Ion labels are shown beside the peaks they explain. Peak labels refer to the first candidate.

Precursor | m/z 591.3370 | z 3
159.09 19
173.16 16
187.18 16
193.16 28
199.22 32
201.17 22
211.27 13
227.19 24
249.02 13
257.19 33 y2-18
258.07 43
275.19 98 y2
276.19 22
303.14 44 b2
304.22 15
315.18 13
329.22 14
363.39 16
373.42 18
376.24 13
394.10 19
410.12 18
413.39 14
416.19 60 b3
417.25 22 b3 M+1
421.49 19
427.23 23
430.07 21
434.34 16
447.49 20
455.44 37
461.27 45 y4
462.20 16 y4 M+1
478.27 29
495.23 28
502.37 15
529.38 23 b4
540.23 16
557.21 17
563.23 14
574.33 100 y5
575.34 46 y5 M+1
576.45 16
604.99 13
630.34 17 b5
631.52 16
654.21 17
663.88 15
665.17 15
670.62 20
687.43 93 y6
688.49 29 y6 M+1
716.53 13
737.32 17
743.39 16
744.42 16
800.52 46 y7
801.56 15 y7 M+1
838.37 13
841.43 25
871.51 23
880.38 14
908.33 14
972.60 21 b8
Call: [Acetyl]-IFLLTNNNLLLADQK
Est. probability: 85%
Other candidates: none
Formula: C81H134N20O24
Mass error: +0.7 ppm
Intensity explained: 44%
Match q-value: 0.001
Observed mass: 1770.989 Da
Residues the ladder does not order: I1-F2, A12-D13, Q14-K15

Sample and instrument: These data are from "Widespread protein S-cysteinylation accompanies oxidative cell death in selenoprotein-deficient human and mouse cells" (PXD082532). The study covers Homo sapiens and Mus musculus. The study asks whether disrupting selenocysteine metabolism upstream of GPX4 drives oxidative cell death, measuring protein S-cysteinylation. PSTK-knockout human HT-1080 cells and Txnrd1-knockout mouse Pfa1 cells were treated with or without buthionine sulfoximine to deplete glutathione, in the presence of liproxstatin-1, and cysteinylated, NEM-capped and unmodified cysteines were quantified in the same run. Sample details: extract: in-gel tryptic digest. Cleaved with trypsin. Tandem mass spectra were obtained on Orbitrap Fusion Lumos by means of HCD fragmentation. Fragment tolerance: 0.5 m/z.